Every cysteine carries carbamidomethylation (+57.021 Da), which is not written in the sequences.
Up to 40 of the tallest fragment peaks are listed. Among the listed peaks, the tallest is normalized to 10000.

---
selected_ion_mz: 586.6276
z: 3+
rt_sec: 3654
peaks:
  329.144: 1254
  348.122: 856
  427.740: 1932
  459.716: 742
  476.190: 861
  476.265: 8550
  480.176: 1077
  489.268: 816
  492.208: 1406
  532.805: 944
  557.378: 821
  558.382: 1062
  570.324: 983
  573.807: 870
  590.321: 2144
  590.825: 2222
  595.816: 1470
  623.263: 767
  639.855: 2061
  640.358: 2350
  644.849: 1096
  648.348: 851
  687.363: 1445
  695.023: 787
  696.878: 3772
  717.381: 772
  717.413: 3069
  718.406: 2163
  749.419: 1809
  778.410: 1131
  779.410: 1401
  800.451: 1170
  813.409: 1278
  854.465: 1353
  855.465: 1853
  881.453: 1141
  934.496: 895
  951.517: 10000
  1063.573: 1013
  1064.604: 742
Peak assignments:
- 557.378: y5
- 717.413: y6
- 854.465: y7
- 427.740: y7^2
- 951.517: y8
- 476.265: y8^2
- 1064.604: y9
- 532.805: y9^2
- 590.321: y10^2
- 639.855: y11^2
- 696.878: y12^2
- 778.410: y13^2
- 480.176: b4
- 934.496: y8-NH3
- 813.409: y14-NH3^2
- 348.122: b3-H2O
- 329.144: int(NVD)
- 492.208: int(YNVD)
- 590.825: y10^2 iso1
- 640.358: y11^2 iso1
Sequences that fit: {"DSYNVDIPHCVAVLR": "99%"}
Precursor error: +2.5 ppm
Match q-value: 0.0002
Precursor neutral mass: 1756.861 Da
Specificity: one end was not made by the enzyme
Order not fixed by the main ion series: D1-S2, V11-R15

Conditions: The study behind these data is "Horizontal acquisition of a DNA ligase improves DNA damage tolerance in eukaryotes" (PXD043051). This one is from Adineta vaga. Sample conditions: material: whole animal soluble protein extract. Digestion protease: trypsin. Spectra from timsTOF Pro.